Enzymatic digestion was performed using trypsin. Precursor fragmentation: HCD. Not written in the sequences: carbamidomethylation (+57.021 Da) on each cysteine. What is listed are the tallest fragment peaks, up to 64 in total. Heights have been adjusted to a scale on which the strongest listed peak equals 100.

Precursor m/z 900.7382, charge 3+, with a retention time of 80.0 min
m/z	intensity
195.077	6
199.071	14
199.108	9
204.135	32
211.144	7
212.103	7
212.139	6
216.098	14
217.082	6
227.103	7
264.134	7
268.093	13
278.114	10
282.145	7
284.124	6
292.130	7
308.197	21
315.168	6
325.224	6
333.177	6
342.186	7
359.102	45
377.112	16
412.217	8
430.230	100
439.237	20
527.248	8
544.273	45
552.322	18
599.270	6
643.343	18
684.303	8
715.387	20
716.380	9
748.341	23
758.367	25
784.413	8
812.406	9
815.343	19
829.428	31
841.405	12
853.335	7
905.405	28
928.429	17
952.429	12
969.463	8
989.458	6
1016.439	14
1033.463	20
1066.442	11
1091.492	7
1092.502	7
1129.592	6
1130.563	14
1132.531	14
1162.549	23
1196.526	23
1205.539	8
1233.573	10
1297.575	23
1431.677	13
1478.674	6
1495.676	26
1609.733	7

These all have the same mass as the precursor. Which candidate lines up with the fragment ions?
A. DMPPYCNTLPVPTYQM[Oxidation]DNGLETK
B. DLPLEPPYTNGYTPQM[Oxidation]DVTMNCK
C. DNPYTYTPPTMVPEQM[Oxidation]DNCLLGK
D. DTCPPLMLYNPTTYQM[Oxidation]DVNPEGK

Candidate D: DTCPPLMLYNPTTYQM[Oxidation]DVNPEGK. Matching b and y ions: 0 for A, 0 for B, 1 for C and 21 for D.

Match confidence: 99%
Explained peaks:
204.135: y2
333.177: y3
430.230: y4
544.273: y5
643.343: y6
758.367: y7
905.405: y8
1033.463: y9
1196.526: y10
1297.575: y11
1495.676: y13
748.341: y13^2
1609.733: y14
1162.549: y20^2
217.082: b2
377.112: b3
684.303: b6
815.343: b7
928.429: b8
1091.492: b9
1205.539: b10
315.168: y3-H2O
412.217: y4-H2O
527.248: y5-NH3
841.405: y8-CH4SO
969.463: y9-CH4SO
1016.439: y9-NH3
1132.531: y10-CH4SO
1431.677: y13-CH4SO
1233.573: y21-H2O^2
199.071: b2-H2O
359.102: b3-H2O
199.108: int PT
211.144: int PL
212.103: int NP
227.103: int PE
264.134: int YQ-CO
278.114: int YN
284.124: int PEG
292.130: int YQ
308.197: int PPL
342.186: int PLM
439.237: int PPLM
552.322: int PPLML
715.387: int PPLMLY
1092.502: b9 isotope